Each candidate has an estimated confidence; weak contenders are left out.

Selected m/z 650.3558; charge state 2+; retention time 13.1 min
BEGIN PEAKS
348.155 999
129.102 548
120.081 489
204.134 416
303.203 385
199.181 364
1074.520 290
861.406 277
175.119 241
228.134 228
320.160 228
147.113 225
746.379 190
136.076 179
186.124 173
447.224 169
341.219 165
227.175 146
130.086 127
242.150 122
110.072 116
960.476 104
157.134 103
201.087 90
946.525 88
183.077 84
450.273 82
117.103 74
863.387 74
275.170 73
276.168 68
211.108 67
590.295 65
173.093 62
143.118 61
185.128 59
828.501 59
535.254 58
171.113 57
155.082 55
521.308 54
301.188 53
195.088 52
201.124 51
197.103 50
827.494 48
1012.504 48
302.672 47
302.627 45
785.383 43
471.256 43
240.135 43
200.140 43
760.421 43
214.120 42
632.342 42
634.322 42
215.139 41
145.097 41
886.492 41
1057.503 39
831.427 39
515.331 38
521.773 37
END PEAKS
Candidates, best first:
- GREALEEINIR: 90%
Modifications: none; Molecular formula: C54H94N18O19; Theoretical neutral mass: 1298.6943 Da; Intensity explained: 8%; Cleavages seen: 4 of 10
Interpreted peaks: 175.119: y1; 197.103: b2-NH3; 320.160: b6-NH3^2; 515.331: y4; 785.383: b7; 886.492: y7; 1012.504: b9

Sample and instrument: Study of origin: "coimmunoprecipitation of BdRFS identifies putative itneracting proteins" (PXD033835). organism=Brachypodium distachyon. Recorded for this sample: material: leaf; health: healthy; extract: co-immunoprecipitation eluate, in-gel trypsin digest. Peptides were generated by digestion with trypsin. Mass spectrometer Q Exactive HF, fragmentation HCD.